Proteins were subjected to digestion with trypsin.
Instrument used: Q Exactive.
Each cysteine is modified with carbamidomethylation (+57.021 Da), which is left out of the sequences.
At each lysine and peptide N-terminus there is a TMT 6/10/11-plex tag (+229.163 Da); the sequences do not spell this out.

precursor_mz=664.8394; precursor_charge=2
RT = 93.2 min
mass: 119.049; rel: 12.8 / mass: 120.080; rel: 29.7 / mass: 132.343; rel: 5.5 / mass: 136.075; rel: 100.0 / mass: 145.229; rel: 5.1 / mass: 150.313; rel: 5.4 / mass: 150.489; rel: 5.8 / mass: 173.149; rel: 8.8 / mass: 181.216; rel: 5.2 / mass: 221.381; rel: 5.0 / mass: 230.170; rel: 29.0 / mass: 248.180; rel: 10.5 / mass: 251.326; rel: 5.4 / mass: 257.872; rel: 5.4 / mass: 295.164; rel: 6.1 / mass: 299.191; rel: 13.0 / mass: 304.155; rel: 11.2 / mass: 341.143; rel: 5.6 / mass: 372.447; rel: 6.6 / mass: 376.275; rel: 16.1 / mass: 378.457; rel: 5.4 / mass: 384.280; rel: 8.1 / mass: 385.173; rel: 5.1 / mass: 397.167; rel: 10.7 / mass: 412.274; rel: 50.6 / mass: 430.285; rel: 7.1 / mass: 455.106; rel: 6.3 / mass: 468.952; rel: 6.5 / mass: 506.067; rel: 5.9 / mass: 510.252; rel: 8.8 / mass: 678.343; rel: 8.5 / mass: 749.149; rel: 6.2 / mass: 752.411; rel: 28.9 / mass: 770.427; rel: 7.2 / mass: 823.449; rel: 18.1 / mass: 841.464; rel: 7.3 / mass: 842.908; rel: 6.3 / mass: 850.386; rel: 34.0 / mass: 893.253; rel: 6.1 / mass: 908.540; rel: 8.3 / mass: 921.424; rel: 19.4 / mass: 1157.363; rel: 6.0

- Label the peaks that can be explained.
  y2 295.164 | b1 397.167 | b2 510.252 | b4 678.343 | b6 850.386 | b7 921.424 | b2-H3PO4 412.274 | b6-H3PO4 752.411 | b7-H3PO4 823.449 | internal PAGD 341.143 | immonium Y 136.075 | intact tag 230.170

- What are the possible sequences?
  1. S(ph)LPAGDALYL	near certain

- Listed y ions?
  y2.